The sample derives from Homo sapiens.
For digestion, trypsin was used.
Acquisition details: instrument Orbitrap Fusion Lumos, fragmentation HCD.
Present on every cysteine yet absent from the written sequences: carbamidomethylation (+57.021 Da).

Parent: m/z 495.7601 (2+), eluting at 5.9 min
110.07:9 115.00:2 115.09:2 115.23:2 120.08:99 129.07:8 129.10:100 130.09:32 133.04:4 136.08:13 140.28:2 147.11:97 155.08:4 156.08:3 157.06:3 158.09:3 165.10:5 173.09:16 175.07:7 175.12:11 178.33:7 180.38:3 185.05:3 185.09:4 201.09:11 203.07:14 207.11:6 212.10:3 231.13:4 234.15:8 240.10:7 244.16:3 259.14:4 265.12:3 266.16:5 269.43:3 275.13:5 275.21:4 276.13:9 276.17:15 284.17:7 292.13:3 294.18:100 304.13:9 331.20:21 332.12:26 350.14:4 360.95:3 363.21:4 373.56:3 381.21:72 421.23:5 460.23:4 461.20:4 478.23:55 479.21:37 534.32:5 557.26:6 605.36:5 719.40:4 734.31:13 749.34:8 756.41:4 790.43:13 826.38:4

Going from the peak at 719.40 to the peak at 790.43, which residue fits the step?
The step is 71.03; alanine (A) has residue mass 71.04 and matches it.

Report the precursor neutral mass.
The calculation (m/z − 1.00728) × 2 returns 989.506 Da.

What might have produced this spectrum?
AEANALHHK
Estimated probability: 99%

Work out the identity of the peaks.
110.07 is imm. H | 129.10 is y1-H2O | 130.09 is y1-NH3 | 147.11 is y1 | 173.09 is a2 | 201.09 is b2 | 259.14 is y4-NH3^2+ | 266.16 is y2-H2O | 284.17 is y2 | 421.23 is y3 | 534.32 is y4 | 605.36 is y5 | 719.40 is y6 | 790.43 is y7